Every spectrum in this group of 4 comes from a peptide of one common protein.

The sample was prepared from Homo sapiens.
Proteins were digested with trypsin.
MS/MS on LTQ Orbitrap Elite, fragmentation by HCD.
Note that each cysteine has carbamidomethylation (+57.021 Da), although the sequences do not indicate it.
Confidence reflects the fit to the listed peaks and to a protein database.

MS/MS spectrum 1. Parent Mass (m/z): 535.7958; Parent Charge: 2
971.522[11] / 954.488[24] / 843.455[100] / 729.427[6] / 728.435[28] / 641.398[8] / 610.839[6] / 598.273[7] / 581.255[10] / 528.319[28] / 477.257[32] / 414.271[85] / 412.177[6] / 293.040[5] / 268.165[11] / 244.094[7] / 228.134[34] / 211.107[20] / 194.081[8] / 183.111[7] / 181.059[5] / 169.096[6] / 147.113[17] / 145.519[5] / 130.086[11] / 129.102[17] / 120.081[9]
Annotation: 129.102 [y1-H2O] | 130.086 [y1-NH3] | 147.113 [y1] | 169.096 [int(PA)] | 211.107 [b2-NH3] | 228.134 [b2] | 244.094 [int(QD)] | 268.165 [int(PAV)] | 412.177 [b4-H2O] | 414.271 [y4] | 477.257 [y9-H2O 2+] | 528.319 [y5] | 641.398 [y6] | 728.435 [y7] | 843.455 [y8] | 954.488 [y9-NH3] | 971.522 [y9]
Ranking:
#1 VQDSLNPAVK 99%

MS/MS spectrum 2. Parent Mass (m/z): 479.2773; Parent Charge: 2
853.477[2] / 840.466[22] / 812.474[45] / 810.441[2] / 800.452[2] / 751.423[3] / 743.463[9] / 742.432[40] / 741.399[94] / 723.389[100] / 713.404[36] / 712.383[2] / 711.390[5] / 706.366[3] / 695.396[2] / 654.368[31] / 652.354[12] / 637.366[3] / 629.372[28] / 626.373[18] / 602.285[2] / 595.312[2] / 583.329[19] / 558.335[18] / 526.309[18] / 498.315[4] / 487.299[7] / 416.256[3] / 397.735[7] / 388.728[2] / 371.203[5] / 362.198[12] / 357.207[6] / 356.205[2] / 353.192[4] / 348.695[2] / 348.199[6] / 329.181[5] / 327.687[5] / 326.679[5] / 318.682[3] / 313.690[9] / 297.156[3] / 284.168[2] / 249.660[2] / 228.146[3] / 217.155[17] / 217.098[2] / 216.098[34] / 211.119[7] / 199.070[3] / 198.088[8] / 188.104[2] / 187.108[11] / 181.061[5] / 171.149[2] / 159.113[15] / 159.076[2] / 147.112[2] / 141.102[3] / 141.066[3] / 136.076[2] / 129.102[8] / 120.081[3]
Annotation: 141.066 [int(AS-H2O)] | 159.076 [int(AS)] | 159.113 [int(SV-CO)] | 187.108 [int(SV)] | 198.088 [int(GAS-H2O)] | 211.119 [b2-NH3] | 216.098 [int(GAS)] | 217.155 [y2] | 228.146 [b2] | 318.682 [b7-H2O 2+] | 327.687 [b7 2+] | 329.181 [int(LGAS)] | 356.205 [b3] | 362.198 [b8-H2O 2+] | 371.203 [b8 2+] | 498.315 [a5] | 526.309 [b5] | 583.329 [b6] | 626.373 [a7] | 654.368 [b7] | 713.404 [a8] | 723.389 [b8-H2O] | 741.399 [b8] | 812.474 [a9] | 840.466 [b9]
Ranking:
#1 ARQGLGASVV 99%

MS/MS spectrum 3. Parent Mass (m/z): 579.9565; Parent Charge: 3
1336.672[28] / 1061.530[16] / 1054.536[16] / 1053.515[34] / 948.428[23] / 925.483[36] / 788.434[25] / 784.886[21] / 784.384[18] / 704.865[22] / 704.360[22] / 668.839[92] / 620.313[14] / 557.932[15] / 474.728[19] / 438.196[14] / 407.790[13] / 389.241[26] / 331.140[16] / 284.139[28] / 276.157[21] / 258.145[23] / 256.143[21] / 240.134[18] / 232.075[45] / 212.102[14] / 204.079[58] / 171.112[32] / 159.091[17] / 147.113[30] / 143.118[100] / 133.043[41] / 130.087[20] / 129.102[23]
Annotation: 129.102 [y1-H2O] | 130.087 [y1-NH3] | 133.043 [imm. C(cam)] | 143.118 [a2] | 147.113 [y1] | 159.091 [imm. W] | 171.112 [b2] | 204.079 [int(AC-CO)] | 232.075 [int(AC)] | 256.143 [int(PW-CO)] | 258.145 [y2-H2O] | 276.157 [y2] | 284.139 [int(PW)] | 331.140 [b3] | 389.241 [y3] | 620.313 [y9 2+] | 668.839 [y10 2+] | 704.360 [y11 2+] | 704.865 [y11 2+ isotope] | 784.384 [y12 2+] | 784.886 [y12 2+ isotope] | 788.434 [y6] | 925.483 [y7] | 1336.672 [y10]
Ranking:
#1 VACAPWQHWNVLEK 99%

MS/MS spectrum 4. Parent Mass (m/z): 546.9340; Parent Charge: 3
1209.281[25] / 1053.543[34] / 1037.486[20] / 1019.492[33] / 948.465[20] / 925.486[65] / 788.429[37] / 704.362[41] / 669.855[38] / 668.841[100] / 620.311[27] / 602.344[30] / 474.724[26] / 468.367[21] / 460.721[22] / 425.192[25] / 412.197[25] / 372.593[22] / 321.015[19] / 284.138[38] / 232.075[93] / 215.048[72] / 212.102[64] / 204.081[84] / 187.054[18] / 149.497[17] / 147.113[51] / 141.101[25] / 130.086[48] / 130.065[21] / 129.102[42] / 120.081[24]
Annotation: 129.102 [y1-H2O] | 130.086 [y1-NH3] | 147.113 [y1] | 204.081 [a2] | 232.075 [b2] | 284.138 [int(PW)] | 412.197 [int(PWQ)] | 602.344 [y5] | 620.311 [y9 2+] | 668.841 [y10 2+] | 704.362 [y11 2+] | 788.429 [y6] | 925.486 [y7] | 1053.543 [y8]
Ranking:
#1 ACAPWQHWNVLEK 99%

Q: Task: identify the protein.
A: Integrin alpha-IIb (ITGA2B, P08514).

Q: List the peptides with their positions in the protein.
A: ARQGLGASVV (120-129), VACAPWQHWNVLEK (136-149), ACAPWQHWNVLEK (137-149), VQDSLNPAVK (493-502).

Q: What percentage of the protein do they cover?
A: The coverage comes to 34 of 1039 residues, or 3%.